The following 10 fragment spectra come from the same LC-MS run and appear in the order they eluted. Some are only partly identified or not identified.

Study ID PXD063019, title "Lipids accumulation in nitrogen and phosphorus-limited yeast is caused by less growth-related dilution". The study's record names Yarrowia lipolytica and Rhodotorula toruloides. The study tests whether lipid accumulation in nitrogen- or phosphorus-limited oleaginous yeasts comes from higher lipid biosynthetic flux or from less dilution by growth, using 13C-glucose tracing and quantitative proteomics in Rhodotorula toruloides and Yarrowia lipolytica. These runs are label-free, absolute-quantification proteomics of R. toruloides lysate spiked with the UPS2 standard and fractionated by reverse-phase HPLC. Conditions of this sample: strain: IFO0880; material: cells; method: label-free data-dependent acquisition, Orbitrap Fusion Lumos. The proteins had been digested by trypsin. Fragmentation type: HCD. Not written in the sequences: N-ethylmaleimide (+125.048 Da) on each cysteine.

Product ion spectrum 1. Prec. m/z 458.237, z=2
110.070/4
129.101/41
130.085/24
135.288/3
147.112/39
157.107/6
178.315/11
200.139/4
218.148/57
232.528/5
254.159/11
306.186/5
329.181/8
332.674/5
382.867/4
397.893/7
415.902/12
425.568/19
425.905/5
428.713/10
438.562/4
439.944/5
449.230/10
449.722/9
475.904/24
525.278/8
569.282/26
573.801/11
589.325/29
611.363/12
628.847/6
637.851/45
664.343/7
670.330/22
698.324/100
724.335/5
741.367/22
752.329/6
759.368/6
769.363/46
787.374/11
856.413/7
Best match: RPWEEAK 80%
Measured neutral mass: 914.459 Da
Labelled peaks: [(147.112, "y1"), (218.148, "y2"), (759.368, "y6"), (254.159, "b2"), (569.282, "b4"), (698.324, "b5"), (769.363, "b6"), (129.101, "y1-H2O"), (130.085, "y1-NH3"), (200.139, "y2-H2O"), (329.181, "y3-H2O"), (741.367, "y6-H2O"), (752.329, "b6-NH3"), (670.330, "a5"), (449.230, "prec-H2O(2+)"), (449.722, "prec-NH3(2+)")]

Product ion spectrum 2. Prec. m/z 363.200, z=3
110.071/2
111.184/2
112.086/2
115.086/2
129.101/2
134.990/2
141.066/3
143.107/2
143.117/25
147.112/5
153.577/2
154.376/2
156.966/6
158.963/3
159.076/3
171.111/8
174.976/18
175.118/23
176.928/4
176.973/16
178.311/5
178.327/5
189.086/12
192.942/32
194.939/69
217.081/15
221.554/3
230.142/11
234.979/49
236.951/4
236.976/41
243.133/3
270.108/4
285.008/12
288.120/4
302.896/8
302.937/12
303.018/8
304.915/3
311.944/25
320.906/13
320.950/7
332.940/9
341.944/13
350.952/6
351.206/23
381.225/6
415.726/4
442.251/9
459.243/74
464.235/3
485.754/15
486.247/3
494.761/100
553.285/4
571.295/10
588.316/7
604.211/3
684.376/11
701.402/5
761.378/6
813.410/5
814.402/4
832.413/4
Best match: VASELEGARR 99%
Calculated monoisotopic mass: 1086.5782 Da; Bond coverage: 7 of 9; Measured neutral mass: 1086.578 Da
Labelled peaks: [(175.118, "y1"), (230.142, "y4(2+)"), (588.316, "y5"), (701.402, "y6"), (351.206, "y6(2+)"), (415.726, "y7(2+)"), (459.243, "y8(2+)"), (494.761, "y9(2+)"), (171.111, "b2"), (442.251, "y4-NH3"), (571.295, "y5-NH3"), (684.376, "y6-NH3"), (813.410, "y7-NH3"), (485.754, "y9-H2O(2+)"), (486.247, "y9-NH3(2+)"), (143.117, "a2"), (141.066, "int(AS-H2O)"), (159.076, "int(AS)"), (189.086, "int(SE-CO)"), (217.081, "int(SE)"), (243.133, "int(EL)"), (270.108, "int(ASE-H2O)"), (288.120, "int(ASE)"), (112.086, "imm(R-NH3)")]

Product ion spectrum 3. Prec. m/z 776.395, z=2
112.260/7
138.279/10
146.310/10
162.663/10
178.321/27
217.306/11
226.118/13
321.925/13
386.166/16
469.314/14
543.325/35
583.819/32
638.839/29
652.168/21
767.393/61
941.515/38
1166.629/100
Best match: QEQPQAQAQPLSAR 60%
Measured neutral mass: 1550.775 Da
Labelled peaks: [(543.325, "y5"), (941.515, "y9"), (1166.629, "y11"), (583.819, "y11(2+)"), (386.166, "b3"), (638.839, "y12-H2O(2+)"), (767.393, "prec-H2O(2+)"), (226.118, "int(QP)")]

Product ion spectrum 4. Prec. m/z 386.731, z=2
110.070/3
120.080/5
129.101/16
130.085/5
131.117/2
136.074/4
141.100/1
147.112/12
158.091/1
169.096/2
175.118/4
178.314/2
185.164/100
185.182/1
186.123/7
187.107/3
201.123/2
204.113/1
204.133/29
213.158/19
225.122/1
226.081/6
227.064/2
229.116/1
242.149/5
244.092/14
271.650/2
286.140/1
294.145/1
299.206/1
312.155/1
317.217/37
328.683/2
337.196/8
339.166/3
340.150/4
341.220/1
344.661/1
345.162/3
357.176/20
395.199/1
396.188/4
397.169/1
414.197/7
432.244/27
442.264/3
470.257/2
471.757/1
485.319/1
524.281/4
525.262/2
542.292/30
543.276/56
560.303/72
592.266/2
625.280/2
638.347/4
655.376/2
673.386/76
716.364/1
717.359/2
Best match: VLQDLGK 70% / VLQDIGK 25%
These differ only by I and L, which have the same mass.
Measured neutral mass: 771.447 Da
Labelled peaks, taking the likeliest candidate: [(147.112, "y1"), (204.133, "y2"), (317.217, "y3"), (432.244, "y4"), (560.303, "y5"), (673.386, "y6"), (337.196, "y6(2+)"), (213.158, "b2"), (341.220, "b3"), (129.101, "y1-H2O"), (130.085, "y1-NH3"), (186.123, "y2-H2O"), (187.107, "y2-NH3"), (299.206, "y3-H2O"), (542.292, "y5-H2O"), (543.276, "y5-NH3"), (271.650, "y5-H2O(2+)"), (655.376, "y6-H2O"), (328.683, "y6-NH3(2+)"), (185.164, "a2"), (201.123, "int(DL-CO)"), (229.116, "int(DL)"), (242.149, "int(LQ)"), (244.092, "int(QD)"), (286.140, "int(DLG)"), (357.176, "int(LQD)"), (414.197, "int(QDLG)"), (470.257, "int(LQDL)")]

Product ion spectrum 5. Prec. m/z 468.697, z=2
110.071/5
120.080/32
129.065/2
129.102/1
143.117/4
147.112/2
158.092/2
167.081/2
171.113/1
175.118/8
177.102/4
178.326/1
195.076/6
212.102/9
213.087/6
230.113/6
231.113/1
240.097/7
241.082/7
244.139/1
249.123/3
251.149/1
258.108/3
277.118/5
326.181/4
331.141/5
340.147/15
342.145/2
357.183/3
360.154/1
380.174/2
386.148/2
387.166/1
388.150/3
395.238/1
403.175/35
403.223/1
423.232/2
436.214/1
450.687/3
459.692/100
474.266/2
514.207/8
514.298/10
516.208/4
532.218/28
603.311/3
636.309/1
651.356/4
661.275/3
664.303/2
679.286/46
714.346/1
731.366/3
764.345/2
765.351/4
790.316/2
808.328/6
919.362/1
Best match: unknown
Measured neutral mass: 935.379 Da

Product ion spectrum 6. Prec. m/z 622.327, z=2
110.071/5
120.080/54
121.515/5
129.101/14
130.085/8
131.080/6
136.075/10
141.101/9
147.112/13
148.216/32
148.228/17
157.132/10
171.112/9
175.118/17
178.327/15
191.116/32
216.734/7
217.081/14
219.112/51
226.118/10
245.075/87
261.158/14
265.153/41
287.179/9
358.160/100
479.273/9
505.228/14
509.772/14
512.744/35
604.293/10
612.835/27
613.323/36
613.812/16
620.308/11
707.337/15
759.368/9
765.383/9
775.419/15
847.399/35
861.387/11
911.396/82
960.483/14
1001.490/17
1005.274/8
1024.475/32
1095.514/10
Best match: none found
Measured neutral mass: 1242.639 Da

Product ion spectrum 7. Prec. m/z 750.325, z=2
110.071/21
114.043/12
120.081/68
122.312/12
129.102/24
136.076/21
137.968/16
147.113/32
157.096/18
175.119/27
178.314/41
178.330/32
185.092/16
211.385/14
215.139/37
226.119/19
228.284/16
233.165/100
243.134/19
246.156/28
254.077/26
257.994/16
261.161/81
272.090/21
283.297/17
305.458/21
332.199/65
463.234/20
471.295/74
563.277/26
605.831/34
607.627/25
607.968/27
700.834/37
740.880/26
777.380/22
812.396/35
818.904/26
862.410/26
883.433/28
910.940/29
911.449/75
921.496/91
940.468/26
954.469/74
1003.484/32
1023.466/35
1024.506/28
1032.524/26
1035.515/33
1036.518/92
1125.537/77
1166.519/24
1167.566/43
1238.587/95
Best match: none found
Measured neutral mass: 1498.635 Da

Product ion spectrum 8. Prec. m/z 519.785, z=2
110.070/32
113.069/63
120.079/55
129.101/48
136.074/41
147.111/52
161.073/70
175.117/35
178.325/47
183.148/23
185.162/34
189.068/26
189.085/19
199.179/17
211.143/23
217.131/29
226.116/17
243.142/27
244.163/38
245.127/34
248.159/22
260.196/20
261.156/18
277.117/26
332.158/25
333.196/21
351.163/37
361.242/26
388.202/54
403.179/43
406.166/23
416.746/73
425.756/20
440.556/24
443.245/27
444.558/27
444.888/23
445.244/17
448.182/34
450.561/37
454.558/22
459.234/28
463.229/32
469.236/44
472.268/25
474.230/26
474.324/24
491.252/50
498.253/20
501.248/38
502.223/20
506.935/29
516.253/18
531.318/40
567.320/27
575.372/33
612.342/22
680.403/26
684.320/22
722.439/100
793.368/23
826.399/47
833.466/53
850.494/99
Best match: GMQFTLLTK 98%
Calculated monoisotopic mass: 1037.5580 Da; Bond coverage: 7 of 8; Measured neutral mass: 1037.555 Da
Labelled peaks: [(147.111, "y1"), (248.159, "y2"), (361.242, "y3"), (474.324, "y4"), (575.372, "y5"), (722.439, "y6"), (850.494, "y7"), (425.756, "y7(2+)"), (189.068, "b2"), (129.101, "y1-H2O"), (833.466, "y7-NH3"), (416.746, "y7-H2O(2+)"), (161.073, "a2"), (120.079, "imm(F)")]

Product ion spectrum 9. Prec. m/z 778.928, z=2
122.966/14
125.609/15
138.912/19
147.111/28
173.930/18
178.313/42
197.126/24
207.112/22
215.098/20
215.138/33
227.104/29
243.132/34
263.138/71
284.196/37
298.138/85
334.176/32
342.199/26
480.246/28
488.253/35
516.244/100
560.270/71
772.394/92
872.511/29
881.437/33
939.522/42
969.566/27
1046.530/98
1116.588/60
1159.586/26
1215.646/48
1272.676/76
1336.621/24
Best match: EIVVDEQLGGTVLGK 80%
Measured neutral mass: 1555.841 Da
Labelled peaks: [(147.111, "y1"), (872.511, "y9"), (1116.588, "y11"), (1215.646, "y12"), (243.132, "b2"), (342.199, "b3"), (215.138, "a2")]

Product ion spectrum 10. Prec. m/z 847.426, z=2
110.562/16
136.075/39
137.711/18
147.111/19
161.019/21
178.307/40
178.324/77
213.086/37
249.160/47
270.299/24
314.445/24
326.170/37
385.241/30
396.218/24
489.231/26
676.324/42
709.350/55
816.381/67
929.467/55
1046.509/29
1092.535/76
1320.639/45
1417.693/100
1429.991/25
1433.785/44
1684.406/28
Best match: YIPDIYIYTDVYR 98%
Calculated monoisotopic mass: 1692.8399 Da; Bond coverage: 6 of 12; Measured neutral mass: 1692.837 Da
Labelled peaks: [(816.381, "y6"), (929.467, "y7"), (1092.535, "y8"), (1320.639, "y10"), (1417.693, "y11"), (709.350, "y11(2+)"), (489.231, "b4"), (249.160, "a2"), (213.086, "int(PD)"), (326.170, "int(IPD)"), (136.075, "imm(Y)")]